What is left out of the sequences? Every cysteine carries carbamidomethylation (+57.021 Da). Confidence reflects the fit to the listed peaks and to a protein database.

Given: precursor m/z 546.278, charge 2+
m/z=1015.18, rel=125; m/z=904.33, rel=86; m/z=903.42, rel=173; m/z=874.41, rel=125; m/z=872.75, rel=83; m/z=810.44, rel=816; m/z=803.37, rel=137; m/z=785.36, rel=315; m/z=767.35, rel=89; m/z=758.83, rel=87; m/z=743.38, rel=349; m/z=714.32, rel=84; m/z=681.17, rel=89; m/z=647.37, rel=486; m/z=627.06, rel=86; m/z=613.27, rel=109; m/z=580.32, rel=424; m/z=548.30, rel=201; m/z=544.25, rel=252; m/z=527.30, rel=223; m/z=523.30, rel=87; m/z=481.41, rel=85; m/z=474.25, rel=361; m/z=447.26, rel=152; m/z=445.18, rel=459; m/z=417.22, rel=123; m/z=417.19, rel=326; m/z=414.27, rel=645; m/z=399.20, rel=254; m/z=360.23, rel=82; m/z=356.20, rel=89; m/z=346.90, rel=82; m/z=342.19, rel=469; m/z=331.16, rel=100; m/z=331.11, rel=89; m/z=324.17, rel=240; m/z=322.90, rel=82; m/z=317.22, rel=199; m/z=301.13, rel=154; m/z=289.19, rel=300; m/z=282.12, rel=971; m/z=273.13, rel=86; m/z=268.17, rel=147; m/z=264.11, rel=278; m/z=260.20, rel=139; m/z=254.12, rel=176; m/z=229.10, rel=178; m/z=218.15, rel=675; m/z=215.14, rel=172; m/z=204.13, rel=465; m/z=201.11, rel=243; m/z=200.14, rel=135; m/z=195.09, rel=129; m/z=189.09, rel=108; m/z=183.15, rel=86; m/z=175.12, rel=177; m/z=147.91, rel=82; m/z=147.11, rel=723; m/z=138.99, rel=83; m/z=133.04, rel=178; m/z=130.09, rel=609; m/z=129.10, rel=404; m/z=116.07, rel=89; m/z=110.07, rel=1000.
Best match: SGHYVTSAAAK - 99%
Modifications: none | Backbone bonds with an ion: 9 of 10 | From protein: Cordon-bleu protein-like 1 (COBLL1, Q53SF7) | Taxon: Homo sapiens | Measured neutral mass: 1090.541 Da | Residues whose order the peaks leave open: S1-G2
Fragment assignments: 147.11 y1, 218.15 y2, 289.19 y3, 360.23 y4, 447.26 y5, 548.30 y6, 647.37 y7, 810.44 y8, 474.25 y9^2+, 282.12 b3, 445.18 b4, 544.25 b5, 803.37 b8, 874.41 b9, 129.10 y1-H2O, 130.09 y1-NH3, 200.14 y2-H2O, 264.11 b3-H2O, 714.32 b7-H2O, 785.36 b8-H2O, 254.12 a3, 417.19 a4, 189.09 int(TS), 195.09 int(GH), 273.13 int(HY-CO), 301.13 int(HY), 331.16 int(TSAA), 110.07 immonium H

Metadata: Taxonomy: Homo sapiens. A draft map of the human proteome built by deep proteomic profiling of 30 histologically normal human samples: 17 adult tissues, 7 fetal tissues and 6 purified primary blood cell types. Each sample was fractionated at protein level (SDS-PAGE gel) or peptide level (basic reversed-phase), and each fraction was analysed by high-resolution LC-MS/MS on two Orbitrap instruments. Recorded for this sample: clinical group: histologically normal; time: adult; material: pancreas; extract: basic reversed-phase peptide fractionation; method: basic reversed-phase fractionation, LTQ Orbitrap Elite; fraction: 01. Fragmentation was carried out by HCD.